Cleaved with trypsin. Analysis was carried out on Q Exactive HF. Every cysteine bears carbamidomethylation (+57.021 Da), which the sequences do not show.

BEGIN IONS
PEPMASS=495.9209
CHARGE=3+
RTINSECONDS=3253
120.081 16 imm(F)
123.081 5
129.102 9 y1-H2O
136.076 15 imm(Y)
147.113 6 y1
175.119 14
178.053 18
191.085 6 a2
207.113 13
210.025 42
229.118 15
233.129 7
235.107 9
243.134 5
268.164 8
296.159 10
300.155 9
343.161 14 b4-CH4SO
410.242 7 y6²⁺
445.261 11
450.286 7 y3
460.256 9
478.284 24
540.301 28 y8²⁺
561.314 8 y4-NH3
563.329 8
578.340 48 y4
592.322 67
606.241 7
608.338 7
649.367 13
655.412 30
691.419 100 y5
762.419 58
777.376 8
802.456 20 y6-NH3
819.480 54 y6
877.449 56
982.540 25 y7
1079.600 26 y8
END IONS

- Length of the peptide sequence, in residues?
  Its length is 12 residues.

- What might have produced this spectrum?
  M(+15.99)ASTPYQLQFRK (confident)